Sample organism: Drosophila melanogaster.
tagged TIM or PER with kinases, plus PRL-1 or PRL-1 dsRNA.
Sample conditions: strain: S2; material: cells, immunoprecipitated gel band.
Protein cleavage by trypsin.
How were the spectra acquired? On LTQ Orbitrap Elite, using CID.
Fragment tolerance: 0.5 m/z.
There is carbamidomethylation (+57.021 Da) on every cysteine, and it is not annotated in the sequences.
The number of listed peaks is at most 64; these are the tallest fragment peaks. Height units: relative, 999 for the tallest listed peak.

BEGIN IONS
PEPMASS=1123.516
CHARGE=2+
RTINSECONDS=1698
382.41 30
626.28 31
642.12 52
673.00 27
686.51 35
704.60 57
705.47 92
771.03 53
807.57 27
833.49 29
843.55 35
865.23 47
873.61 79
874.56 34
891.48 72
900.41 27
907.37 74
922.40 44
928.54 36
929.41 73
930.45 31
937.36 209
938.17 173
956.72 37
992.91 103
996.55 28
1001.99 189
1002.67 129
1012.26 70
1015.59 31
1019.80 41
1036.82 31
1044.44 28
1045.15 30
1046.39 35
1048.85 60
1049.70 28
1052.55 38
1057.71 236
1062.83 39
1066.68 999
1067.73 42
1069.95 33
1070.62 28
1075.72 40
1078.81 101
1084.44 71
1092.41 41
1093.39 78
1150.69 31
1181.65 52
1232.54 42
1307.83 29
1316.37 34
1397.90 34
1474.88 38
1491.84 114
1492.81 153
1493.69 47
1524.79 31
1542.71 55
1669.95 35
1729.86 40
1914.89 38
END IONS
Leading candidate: DEEKPRPSGTGCVEQQICR
Confidence: 99%
Monoisotopic mass: 2245.0216 Da
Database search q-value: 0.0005
From protein: Period circadian protein (per, P07663)
Residues: 102-120
Protein's organism: Drosophila melanogaster
Observed mass: 2245.017 Da
Order not shown by the fragments: D1-E3, K4-R6, P7-S8, T10-V13, Q15-R19
Matched peaks:
m/z 686.51: y5-H2O+
m/z 704.60: y5+
m/z 833.49: y6+
m/z 937.36: y16++
m/z 992.91: y17-H2O++
m/z 996.55: b9+
m/z 1075.72: y8-NH3+
m/z 1232.54: y10-H2O+
m/z 1307.83: y11+
m/z 1474.88: y13-NH3+
m/z 1491.84: y13+
m/z 1524.79: b14-H2O+
m/z 1542.71: b14+